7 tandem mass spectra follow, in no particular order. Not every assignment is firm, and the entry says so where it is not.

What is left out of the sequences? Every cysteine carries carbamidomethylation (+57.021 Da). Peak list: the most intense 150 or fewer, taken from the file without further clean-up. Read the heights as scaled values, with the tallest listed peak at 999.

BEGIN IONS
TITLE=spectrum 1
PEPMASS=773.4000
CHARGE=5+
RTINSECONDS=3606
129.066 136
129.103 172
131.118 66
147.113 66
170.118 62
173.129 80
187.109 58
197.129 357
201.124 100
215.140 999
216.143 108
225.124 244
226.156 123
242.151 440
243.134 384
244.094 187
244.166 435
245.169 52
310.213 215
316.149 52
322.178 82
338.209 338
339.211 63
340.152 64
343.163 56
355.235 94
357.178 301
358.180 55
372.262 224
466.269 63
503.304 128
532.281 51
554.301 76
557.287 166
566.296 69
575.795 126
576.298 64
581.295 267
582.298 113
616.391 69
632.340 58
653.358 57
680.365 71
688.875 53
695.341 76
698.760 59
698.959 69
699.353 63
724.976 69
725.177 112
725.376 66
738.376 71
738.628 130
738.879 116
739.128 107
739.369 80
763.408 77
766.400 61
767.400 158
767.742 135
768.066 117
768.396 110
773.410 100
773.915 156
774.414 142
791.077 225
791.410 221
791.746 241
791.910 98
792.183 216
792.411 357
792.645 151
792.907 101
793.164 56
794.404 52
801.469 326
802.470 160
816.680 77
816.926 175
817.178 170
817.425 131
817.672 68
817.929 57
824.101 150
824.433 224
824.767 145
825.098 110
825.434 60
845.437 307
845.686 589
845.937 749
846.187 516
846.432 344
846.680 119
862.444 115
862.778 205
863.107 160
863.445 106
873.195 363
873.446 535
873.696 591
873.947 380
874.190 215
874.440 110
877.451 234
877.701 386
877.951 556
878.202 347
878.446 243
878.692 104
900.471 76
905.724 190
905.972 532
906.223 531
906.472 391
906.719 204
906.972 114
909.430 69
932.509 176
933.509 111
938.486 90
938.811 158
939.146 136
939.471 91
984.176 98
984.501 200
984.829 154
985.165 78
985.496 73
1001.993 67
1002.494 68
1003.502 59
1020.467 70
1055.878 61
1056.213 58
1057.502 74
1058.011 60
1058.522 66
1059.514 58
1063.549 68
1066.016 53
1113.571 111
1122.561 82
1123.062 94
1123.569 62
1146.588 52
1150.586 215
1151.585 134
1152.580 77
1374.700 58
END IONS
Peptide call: EIIQDVTLHDLDVANARPQGGQDILSMMGQLMKPK via the M+1 peak
Reliability: likely
Alternatives: EIIQDVTLHDLDVAN[+0.9840]ARPQGGQDILSMMGQLMKPK [unlikely]; EIIQDVTLHDLDVANARPQ[+0.9840]GGQDILSMMGQLMKPK [unlikely]
From protein: RuvB-like 1 (RUVBL1, Q9Y265)
Neutral mass: 3861.964 Da (M+1 peak)
Fragment ions for the leading candidate: 129.10 -> y1-H2O | 147.11 -> y1 | 215.14 -> a2 | 216.14 -> a2+i | 225.12 -> b2-H2O | 226.16 -> y2-H2O | 243.13 -> b2 | 244.17 -> y2 | 245.17 -> y2+i | 316.15 -> internal-DVT | 338.21 -> b3-H2O | 339.21 -> b3-H2O+i | 343.16 -> internal-QDV | 355.24 -> y3-NH3 | 357.18 -> internal-IQD | 358.18 -> internal-IQD+i | 372.26 -> y3 | 466.27 -> b4-H2O | 503.30 -> y4 | 532.28 -> y9^2 | 575.80 -> y10^2 | 576.30 -> y10^2+i | 581.30 -> b5-H2O | 582.30 -> b5-H2O+i | 616.39 -> y5 | 632.34 -> y11^2 | 680.37 -> b6-H2O | 688.88 -> y12^2 | 767.40 -> y21^3 | 767.74 -> y21^3+i | 791.08 -> b22^3 | 791.41 -> b22^3+i | 791.75 -> b22^3+2i | 801.47 -> y7 | 802.47 -> y7+i | 824.10 -> y23^3 | 824.43 -> y23^3+i | 824.77 -> y23^3+2i | 825.10 -> y23^3+3i | 862.44 -> y24^3 | 862.78 -> y24^3+i | 863.11 -> y24^3+2i | 863.45 -> y24^3+3i | 932.51 -> y8 | 933.51 -> y8+i | 938.49 -> y26^3 | 984.18 -> y27^3 | 1063.55 -> y9 | 1113.57 -> b21-NH3^2 | 1146.59 -> b10-H2O | 1150.59 -> y10 | 1151.59 -> y10+i | 1152.58 -> y10+2i | 1374.70 -> b12-H2O

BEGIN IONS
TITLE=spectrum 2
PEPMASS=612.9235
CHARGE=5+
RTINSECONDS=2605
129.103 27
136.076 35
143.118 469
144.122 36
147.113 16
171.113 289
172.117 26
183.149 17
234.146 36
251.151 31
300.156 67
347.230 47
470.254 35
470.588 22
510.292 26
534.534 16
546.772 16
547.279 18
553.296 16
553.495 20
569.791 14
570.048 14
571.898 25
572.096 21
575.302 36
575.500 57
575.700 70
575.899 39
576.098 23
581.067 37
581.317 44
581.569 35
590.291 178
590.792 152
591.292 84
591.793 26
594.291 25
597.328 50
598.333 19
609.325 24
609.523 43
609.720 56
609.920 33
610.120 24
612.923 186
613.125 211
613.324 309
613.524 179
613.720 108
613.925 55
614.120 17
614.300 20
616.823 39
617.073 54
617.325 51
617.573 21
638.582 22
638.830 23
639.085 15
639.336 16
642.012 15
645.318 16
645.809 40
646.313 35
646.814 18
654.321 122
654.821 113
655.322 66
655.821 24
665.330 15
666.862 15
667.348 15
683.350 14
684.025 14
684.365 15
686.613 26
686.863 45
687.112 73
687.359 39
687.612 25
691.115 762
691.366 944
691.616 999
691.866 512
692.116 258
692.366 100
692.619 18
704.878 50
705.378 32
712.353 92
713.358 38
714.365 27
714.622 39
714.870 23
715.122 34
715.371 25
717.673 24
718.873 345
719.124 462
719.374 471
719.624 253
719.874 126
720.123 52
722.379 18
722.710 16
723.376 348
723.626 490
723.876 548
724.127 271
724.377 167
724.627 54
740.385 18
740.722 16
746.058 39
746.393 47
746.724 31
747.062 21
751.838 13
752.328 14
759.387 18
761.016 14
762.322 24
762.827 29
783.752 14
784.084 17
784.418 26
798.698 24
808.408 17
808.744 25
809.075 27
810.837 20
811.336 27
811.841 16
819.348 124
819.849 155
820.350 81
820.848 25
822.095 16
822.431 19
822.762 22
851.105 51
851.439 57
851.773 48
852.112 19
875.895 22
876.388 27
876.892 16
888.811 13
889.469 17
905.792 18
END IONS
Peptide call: GLEPLKNNNYRISKSRYDSIDSYLSK
Reliability: confident
Alternatives: none found
Modified residues: none
Calculated mass: 3059.5676 Da
Error: +4.4 ppm
Cleavages seen: 11 of 25
From protein: Glutamate--cysteine ligase catalytic subunit (GCLC, P48506)
Neutral mass: 3059.581 Da
Residues the ladder does not order: G1-L2, P4-L5, N7-S19
Fragment ions: 129.10 -> y1-H2O | 136.08 -> Imm-Y | 143.12 -> a2 | 144.12 -> a2+i | 147.11 -> y1 | 171.11 -> b2 | 172.12 -> b2+i | 234.15 -> y2 | 300.16 -> b3 | 347.23 -> y3 | 510.29 -> b5 | 597.33 -> y5 | 598.33 -> y5+i | 609.33 -> precursor-H2O^5 | 609.52 -> precursor-NH3^5 | 609.72 -> precursor-NH3^5+i | 609.92 -> precursor-NH3^5+2i | 610.12 -> precursor-NH3^5+3i | 612.92 -> precursor^5 | 613.13 -> precursor^5+i | 613.32 -> precursor^5+2i | 613.52 -> precursor^5+3i | 712.35 -> y6 | 713.36 -> y6+i | 714.37 -> y6+2i | 746.06 -> b19^3 | 746.39 -> b19^3+i | 746.72 -> b19^3+2i | 747.06 -> b19^3+3i | 783.75 -> b20^3 | 784.08 -> b20^3+i | 784.42 -> b20^3+2i | 808.41 -> y20^3 | 808.74 -> y20^3+i | 809.08 -> y20^3+2i | 822.10 -> b21^3 | 822.43 -> b21^3+i | 822.76 -> b21^3+2i | 851.11 -> b22^3 | 851.44 -> b22^3+i | 851.77 -> b22^3+2i | 852.11 -> b22^3+3i

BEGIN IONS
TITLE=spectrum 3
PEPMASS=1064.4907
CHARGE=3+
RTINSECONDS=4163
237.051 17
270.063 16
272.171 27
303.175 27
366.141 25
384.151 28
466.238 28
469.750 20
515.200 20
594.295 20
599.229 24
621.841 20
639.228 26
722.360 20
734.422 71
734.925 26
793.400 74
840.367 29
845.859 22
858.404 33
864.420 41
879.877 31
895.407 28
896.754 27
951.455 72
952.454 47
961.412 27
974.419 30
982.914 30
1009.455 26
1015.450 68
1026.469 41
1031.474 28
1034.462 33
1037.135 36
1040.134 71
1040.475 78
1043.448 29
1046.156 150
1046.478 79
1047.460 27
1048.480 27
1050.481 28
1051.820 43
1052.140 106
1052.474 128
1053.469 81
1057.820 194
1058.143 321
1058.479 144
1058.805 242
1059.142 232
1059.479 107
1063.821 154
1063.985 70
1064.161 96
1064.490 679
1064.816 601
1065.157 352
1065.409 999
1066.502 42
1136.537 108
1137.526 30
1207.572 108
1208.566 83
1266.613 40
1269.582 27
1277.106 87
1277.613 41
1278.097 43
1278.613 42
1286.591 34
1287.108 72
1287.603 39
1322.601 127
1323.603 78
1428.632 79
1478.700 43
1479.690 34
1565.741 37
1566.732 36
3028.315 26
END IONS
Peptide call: [+43.0058]-QSGQTDPLQ[+0.9840]KEELQSGVDAANSAAQQYQR
Reliability: possible
Alternatives: [+43.0058]-QSGQTDPLQKEELQ[+0.9840]SGVDAANSAAQQYQR [possible]
Positional isomers that this scan does not fully resolve.
Neutral mass: 3190.450 Da
Fragment ions for the leading candidate: 303.18 -> y2 | 466.24 -> y3 | 594.30 -> y4 | 722.36 -> y5 | 793.40 -> y6 | 864.42 -> y7 | 895.41 -> y17-NH3^2 | 951.46 -> y8 | 952.45 -> y8+i | 1048.48 -> y9-NH3 | 1064.49 -> precursor^3 | 1064.82 -> precursor^3+i | 1065.16 -> precursor^3+2i | 1136.54 -> y10 | 1207.57 -> y11 | 1208.57 -> y11+i | 1266.61 -> y23^2 | 1322.60 -> y12 | 1323.60 -> y12+i | 1478.70 -> y14 | 1565.74 -> y15 | 1566.73 -> y15+i

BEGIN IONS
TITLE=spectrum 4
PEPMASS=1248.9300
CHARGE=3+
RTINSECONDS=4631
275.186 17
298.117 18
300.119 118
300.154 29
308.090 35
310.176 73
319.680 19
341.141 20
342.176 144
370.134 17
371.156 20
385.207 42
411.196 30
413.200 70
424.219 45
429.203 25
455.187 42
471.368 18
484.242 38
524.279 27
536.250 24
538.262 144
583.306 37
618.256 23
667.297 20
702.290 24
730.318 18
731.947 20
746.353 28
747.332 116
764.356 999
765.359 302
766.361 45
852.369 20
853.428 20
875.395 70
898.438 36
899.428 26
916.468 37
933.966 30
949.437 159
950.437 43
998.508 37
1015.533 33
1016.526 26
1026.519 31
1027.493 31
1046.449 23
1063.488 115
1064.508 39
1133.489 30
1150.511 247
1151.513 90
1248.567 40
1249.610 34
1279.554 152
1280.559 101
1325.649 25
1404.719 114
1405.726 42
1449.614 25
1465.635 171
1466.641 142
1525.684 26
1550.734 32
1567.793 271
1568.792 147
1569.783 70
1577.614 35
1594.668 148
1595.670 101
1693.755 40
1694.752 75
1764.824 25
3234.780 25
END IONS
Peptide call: NQVSLTCLVK[+42.0106]GFYPSDISVEWESNGQPENNYK
Reliability: probable
Alternatives: none found
Modified residues: acetylation on K10
Calculated mass: 3743.7414 Da
Error: +7.2 ppm
Cleavages seen: 15 of 31
From protein: Immunoglobulin heavy constant gamma 2 (IGHG2, P01859)
Neutral mass: 3743.768 Da
Residues the ladder does not order: N1-V3, L5-V9, K10-S18, G25-Q26, Y31-K32
Fragment ions: 300.12 -> internal-PSD | 310.18 -> y2 | 342.18 -> b3 | 411.20 -> b4-H2O | 413.20 -> internal-PSDI | 424.22 -> y3 | 429.20 -> b4 | 455.19 -> internal-PENN | 524.28 -> b5-H2O | 538.26 -> y4 | 618.26 -> internal-PENNY | 667.30 -> y5 | 746.35 -> y6-H2O | 747.33 -> y6-NH3 | 764.36 -> y6 | 765.36 -> y6+i | 766.36 -> y6+2i | 875.40 -> y7-NH3 | 898.44 -> b8-H2O | 899.43 -> b8-NH3 | 949.44 -> y8 | 950.44 -> y8+i | 998.51 -> b9-NH3 | 1015.53 -> b9 | 1026.52 -> b18^2 | 1046.45 -> y9-NH3 | 1063.49 -> y9 | 1133.49 -> y10-NH3 | 1150.51 -> y10 | 1151.51 -> y10+i | 1279.55 -> y11 | 1280.56 -> y11+i | 1465.64 -> y12 | 1466.64 -> y12+i | 1594.67 -> y13 | 1595.67 -> y13+i | 1693.76 -> y14 | 1694.75 -> y14+i

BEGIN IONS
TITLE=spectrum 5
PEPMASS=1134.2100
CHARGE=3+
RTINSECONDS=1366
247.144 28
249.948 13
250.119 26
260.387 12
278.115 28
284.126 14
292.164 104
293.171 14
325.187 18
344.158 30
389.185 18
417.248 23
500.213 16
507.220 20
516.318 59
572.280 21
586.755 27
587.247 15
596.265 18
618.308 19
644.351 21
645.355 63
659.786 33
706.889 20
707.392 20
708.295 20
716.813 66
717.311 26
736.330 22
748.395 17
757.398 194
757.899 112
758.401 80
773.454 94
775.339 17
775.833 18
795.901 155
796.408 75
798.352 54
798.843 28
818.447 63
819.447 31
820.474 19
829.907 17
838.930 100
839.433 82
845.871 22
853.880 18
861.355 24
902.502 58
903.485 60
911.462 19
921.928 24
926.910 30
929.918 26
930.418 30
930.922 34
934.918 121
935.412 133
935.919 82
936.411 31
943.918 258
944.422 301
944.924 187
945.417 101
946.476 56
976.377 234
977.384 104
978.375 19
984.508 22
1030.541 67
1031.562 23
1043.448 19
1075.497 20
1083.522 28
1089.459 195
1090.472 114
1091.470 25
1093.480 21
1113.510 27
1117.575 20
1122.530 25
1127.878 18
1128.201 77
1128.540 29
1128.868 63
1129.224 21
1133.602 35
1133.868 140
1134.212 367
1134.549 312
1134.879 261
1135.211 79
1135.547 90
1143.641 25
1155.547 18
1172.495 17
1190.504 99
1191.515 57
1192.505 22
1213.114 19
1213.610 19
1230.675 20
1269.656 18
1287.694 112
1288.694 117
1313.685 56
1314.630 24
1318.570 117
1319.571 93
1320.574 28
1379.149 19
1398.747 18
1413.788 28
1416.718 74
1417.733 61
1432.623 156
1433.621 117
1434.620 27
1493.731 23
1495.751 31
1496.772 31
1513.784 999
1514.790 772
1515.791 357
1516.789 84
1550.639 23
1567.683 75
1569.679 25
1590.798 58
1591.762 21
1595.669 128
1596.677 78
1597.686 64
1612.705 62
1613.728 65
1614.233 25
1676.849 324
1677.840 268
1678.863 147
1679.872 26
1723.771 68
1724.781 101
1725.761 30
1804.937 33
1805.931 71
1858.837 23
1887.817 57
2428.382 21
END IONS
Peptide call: GVGSDRCEDITQNYKYPEGSLQEKEVLER via the M+1 peak
Reliability: probable
Alternatives: none found
Modified residues: only the fixed ones
Calculated mass: 3398.6049 Da
Cleavages seen: 20 of 28
From protein: Protein 4.2 (EPB42, P16452)
Neutral mass: 3399.608 Da (M+1 peak)
Residues the ladder does not order: G1-R6, C7-E8, L27-R29
Fragment ions: 250.12 -> internal-NY-CO | 278.12 -> internal-NY | 284.13 -> internal-PEG | 292.16 -> internal-YK | 293.17 -> internal-YK+i | 344.16 -> internal-TQN | 417.25 -> y3 | 507.22 -> internal-TQNY | 516.32 -> y4 | 572.28 -> b6 | 586.76 -> b11-H2O^2 | 587.25 -> b11-NH3^2 | 644.35 -> y11^2 | 645.36 -> y5 | 659.79 -> b12^2 | 708.30 -> b13-NH3^2 | 716.81 -> b13^2 | 717.31 -> b13^2+i | 748.40 -> y13-H2O^2 | 757.40 -> y13^2 | 757.90 -> y13^2+i | 758.40 -> y13^2+2i | 773.45 -> y6 | 798.35 -> b14^2 | 829.91 -> y14-H2O^2 | 838.93 -> y14^2 | 839.43 -> y14^2+i | 853.88 -> b15-NH3^2 | 861.36 -> b8 | 902.50 -> y7 | 934.92 -> b16-H2O^2 | 935.41 -> b16-H2O^2+i | 935.92 -> b16-H2O^2+2i | 943.92 -> b16^2 | 944.42 -> b16^2+i | 944.92 -> b16^2+2i | 945.42 -> b16^2+3i | 976.38 -> b9 | 977.38 -> b9+i | 984.51 -> y16^2 | 1030.54 -> y8 | 1089.46 -> b10 | 1127.88 -> precursor-H2O^3 | 1128.20 -> precursor-NH3^3 | 1128.54 -> precursor-NH3^3+i | 1128.87 -> precursor-NH3^3+2i | 1143.64 -> y9 | 1172.50 -> b11-H2O | 1190.50 -> b11 | 1191.52 -> b11+i | 1230.68 -> y10 | 1269.66 -> y11-H2O | 1287.69 -> y11 | 1288.69 -> y11+i | 1318.57 -> b12 | 1319.57 -> b12+i | 1320.57 -> b12+2i | 1398.75 -> y12-H2O | 1416.72 -> y12 | 1432.62 -> b13 | 1433.62 -> b13+i | 1434.62 -> b13+2i | 1495.75 -> y13-H2O | 1513.78 -> y13 | 1514.79 -> y13+i | 1515.79 -> y13+2i | 1516.79 -> y13+3i | 1567.68 -> a14 | 1595.67 -> b14 | 1596.68 -> b14+i | 1597.69 -> b14+2i | 1613.73 -> y27-NH3^2 | 1614.23 -> y27-NH3^2+i | 1676.85 -> y14 | 1677.84 -> y14+i | 1723.77 -> b15 | 1724.78 -> b15+i | 1804.94 -> y15 | 1805.93 -> y15+i

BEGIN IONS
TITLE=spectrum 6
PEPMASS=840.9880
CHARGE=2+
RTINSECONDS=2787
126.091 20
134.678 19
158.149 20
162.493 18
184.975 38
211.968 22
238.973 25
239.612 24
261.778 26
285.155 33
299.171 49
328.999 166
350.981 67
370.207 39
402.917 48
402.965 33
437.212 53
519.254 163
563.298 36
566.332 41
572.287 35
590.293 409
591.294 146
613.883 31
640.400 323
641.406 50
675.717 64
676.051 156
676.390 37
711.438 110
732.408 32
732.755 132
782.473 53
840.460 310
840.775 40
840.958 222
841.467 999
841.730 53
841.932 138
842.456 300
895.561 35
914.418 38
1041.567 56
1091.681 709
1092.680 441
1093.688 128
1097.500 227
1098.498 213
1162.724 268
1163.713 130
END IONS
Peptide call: [+42.0106]-GYAGKAPVLAAPPVTVK
Reliability: probable
Alternatives: none found
Modified residues: acetylation on the N-terminus
Calculated mass: 1679.9610 Da
Error: +0.2 ppm
Cleavages seen: 6 of 16
From protein: Protein cordon-bleu (COBL, O75128)
Neutral mass: 1679.961 Da
Residues the ladder does not order: G1-K5, P7-V8, P12-K17
Fragment ions: 519.25 -> b5 | 572.29 -> b6-H2O | 590.29 -> b6 | 591.29 -> b6+i | 640.40 -> y6 | 641.41 -> y6+i | 711.44 -> y7 | 782.47 -> y8 | 895.56 -> y9 | 1041.57 -> b11 | 1091.68 -> y11 | 1092.68 -> y11+i | 1093.69 -> y11+2i | 1162.72 -> y12

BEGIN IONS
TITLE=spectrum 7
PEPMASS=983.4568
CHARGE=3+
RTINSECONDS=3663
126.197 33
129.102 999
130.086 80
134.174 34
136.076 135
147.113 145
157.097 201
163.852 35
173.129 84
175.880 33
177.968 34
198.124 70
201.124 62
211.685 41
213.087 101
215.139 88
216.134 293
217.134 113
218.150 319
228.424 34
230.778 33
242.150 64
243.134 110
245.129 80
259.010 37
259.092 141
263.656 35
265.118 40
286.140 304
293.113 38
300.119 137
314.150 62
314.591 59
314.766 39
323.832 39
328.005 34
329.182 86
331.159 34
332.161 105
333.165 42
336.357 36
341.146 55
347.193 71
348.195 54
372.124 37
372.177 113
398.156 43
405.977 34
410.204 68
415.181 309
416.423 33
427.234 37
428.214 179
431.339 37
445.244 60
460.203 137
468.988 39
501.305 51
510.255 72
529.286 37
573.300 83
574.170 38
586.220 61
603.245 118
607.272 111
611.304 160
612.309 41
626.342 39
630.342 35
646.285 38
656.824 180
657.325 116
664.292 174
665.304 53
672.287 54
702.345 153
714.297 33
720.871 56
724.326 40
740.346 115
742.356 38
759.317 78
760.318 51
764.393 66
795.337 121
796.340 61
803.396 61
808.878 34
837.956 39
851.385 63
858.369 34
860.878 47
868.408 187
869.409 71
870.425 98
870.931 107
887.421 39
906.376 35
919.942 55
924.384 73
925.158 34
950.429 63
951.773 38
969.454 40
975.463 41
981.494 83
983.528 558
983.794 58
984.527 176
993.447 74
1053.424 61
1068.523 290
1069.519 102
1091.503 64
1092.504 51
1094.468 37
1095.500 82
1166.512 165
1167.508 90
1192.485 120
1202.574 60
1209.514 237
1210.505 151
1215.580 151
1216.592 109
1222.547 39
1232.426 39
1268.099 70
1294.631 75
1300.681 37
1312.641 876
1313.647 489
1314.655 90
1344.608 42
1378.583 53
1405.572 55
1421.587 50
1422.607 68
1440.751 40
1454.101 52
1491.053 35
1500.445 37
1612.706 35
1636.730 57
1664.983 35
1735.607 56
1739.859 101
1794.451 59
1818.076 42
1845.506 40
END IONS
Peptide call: [+43.0058]-LEEMGFKDTDPDSKPFSLQETYEAK
Reliability: confident
Alternatives: none found
Modified residues: carbamylation on the N-terminus
Calculated mass: 2947.3433 Da
Error: +1.8 ppm
Cleavages seen: 20 of 24
Neutral mass: 2947.349 Da
Residues the ladder does not order: M4-G5, F6-D8, P11-D12
Fragment ions: 129.10 -> a1 | 130.09 -> y1-NH3 | 136.08 -> Imm-Y | 147.11 -> y1 | 157.10 -> b1 | 198.12 -> internal-SK-H2O | 201.12 -> y2-NH3 | 213.09 -> internal-DP | 216.13 -> internal-SK | 217.13 -> internal-PF-CO | 218.15 -> y2 | 242.15 -> internal-LQ | 245.13 -> internal-PF | 259.09 -> internal-EE | 265.12 -> internal-TY | 286.14 -> b2 | 293.11 -> internal-YE | 300.12 -> internal-PDS | 314.15 -> internal-PFS-H2O | 329.18 -> y3-H2O | 331.16 -> internal-DSK | 332.16 -> internal-PFS | 333.17 -> internal-PFS+i | 347.19 -> y3 | 348.20 -> internal-FSL | 415.18 -> b3 | 428.21 -> internal-PDSK | 445.24 -> internal-PFSL | 460.20 -> internal-KDTD | 510.26 -> y4 | 573.30 -> internal-PFSLQ | 603.25 -> b5 | 611.30 -> y5 | 612.31 -> y5+i | 656.82 -> y11^2 | 657.33 -> y11^2+i | 702.35 -> internal-PFSLQE | 720.87 -> y12^2 | 740.35 -> y6 | 764.39 -> y13^2 | 851.39 -> y7-NH3 | 858.37 -> b15-H2O^2 | 868.41 -> y7 | 869.41 -> y7+i | 870.43 -> y15^2 | 870.93 -> y15^2+i | 969.45 -> y17-H2O^2 | 981.49 -> y8 | 993.45 -> b8 | 1068.52 -> y9 | 1069.52 -> y9+i | 1091.50 -> y19-NH3^2 | 1094.47 -> b9 | 1192.49 -> b10-NH3 | 1209.51 -> b10 | 1215.58 -> y10 | 1216.59 -> y10+i | 1294.63 -> y11-H2O | 1312.64 -> y11 | 1313.65 -> y11+i | 1314.66 -> y11+2i | 1421.59 -> b12 | 1440.75 -> y12 | 1636.73 -> b14 | 1739.86 -> y15

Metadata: Source species: Homo sapiens. Digestion: trypsin. Ion dissociation was performed by HCD.